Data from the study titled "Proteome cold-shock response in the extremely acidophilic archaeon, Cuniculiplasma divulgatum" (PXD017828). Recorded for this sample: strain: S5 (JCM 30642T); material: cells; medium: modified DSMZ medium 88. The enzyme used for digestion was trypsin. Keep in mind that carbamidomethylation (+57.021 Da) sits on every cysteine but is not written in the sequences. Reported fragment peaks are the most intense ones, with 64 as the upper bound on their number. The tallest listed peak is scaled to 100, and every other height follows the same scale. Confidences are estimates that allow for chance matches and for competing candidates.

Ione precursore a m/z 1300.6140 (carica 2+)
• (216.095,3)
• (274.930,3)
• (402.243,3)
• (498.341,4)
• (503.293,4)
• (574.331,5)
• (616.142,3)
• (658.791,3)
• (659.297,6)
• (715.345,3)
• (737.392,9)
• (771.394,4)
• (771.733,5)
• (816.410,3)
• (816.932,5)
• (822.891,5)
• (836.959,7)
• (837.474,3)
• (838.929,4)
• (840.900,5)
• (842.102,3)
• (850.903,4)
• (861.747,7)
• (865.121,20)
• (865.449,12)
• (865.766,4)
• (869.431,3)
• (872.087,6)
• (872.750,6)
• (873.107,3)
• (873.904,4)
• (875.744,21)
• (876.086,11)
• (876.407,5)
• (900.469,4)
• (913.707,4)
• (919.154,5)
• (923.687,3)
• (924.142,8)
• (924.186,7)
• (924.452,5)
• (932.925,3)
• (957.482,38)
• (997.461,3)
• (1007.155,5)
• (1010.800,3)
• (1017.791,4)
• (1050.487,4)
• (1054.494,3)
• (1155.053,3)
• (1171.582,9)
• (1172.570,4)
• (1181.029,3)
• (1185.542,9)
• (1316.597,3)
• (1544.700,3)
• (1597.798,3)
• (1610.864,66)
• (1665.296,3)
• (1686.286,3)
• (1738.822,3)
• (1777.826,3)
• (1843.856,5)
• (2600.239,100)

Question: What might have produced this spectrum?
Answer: TNVEGQGEIQEMIDVGYYATGLGR
Confidence in the match: 99%

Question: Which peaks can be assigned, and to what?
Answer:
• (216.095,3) b(2)
• (274.930,3) unknown
• (402.243,3) y(4)
• (498.341,4) unknown
• (503.293,4) y(5)
• (574.331,5) y(6)
• (616.142,3) unknown
• (658.791,3) unknown
• (659.297,6) unknown
• (715.345,3) unknown
• (737.392,9) y(7)
• (771.394,4) unknown
• (771.733,5) unknown
• (816.410,3) unknown
• (816.932,5) unknown
• (822.891,5) unknown
• (836.959,7) unknown
• (837.474,3) unknown
• (838.929,4) unknown
• (840.900,5) unknown
• (842.102,3) unknown
• (850.903,4) unknown
• (861.747,7) unknown
• (865.121,20) unknown
• (865.449,12) unknown
• (865.766,4) unknown
• (869.431,3) unknown
• (872.087,6) unknown
• (872.750,6) unknown
• (873.107,3) unknown
• (873.904,4) unknown
• (875.744,21) unknown
• (876.086,11) unknown
• (876.407,5) unknown
• (900.469,4) y(8)
• (913.707,4) unknown
• (919.154,5) unknown
• (923.687,3) unknown
• (924.142,8) unknown
• (924.186,7) unknown
• (924.452,5) unknown
• (932.925,3) unknown
• (957.482,38) y(9)
• (997.461,3) unknown
• (1007.155,5) unknown
• (1010.800,3) unknown
• (1017.791,4) unknown
• (1050.487,4) y(19)(2+)
• (1054.494,3) unknown
• (1155.053,3) unknown
• (1171.582,9) y(11)
• (1172.570,4) unknown
• (1181.029,3) unknown
• (1185.542,9) b(11)
• (1316.597,3) b(12)
• (1544.700,3) b(14)
• (1597.798,3) unknown
• (1610.864,66) unknown
• (1665.296,3) unknown
• (1686.286,3) unknown
• (1738.822,3) unknown
• (1777.826,3) unknown
• (1843.856,5) unknown
• (2600.239,100) p

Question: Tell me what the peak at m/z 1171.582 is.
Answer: Peak at m/z 1171.582, assigned y(11): the last 11 residues (DVGYYATGLGR), charge 1+.